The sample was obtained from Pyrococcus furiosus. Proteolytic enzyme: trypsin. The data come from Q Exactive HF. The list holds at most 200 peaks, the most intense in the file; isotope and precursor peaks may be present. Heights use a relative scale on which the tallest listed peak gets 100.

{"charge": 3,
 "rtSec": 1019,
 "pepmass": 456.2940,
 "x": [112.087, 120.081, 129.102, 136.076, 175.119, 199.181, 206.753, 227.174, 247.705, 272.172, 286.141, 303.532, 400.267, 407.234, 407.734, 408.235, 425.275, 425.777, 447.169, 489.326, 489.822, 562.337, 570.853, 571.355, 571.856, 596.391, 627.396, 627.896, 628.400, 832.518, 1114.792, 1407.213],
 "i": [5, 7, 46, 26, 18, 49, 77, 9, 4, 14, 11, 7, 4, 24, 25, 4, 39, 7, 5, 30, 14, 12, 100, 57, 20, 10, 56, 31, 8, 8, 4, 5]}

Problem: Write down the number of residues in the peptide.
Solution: 11 residues in total.

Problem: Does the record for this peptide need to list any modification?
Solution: None to report.

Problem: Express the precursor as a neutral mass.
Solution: The value is 1365.860 Da, the product of (m/z − 1.00728) and 3.

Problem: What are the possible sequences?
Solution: ILYKPRPKVPR
Conf.: high, 99%

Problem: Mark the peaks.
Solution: y1 175.119, y2 272.172, y5 596.391, y7²⁺ 425.275, y8²⁺ 489.326, y9²⁺ 570.853, y10²⁺ 627.396, b2 227.174, y7-NH3 832.518, y9-NH3²⁺ 562.337, a2 199.181, immonium R-NH3 112.087, immonium Y 136.076, y7²⁺ isotope 425.777, y9²⁺ isotope 571.355, y9²⁺ 2nd isotope 571.856, y10²⁺ isotope 627.896, y10²⁺ 2nd isotope 628.400

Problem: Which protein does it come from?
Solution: DNA-directed RNA polymerase subunit Rpo12 (rpo12, Q8TZI3), residues 34 to 44.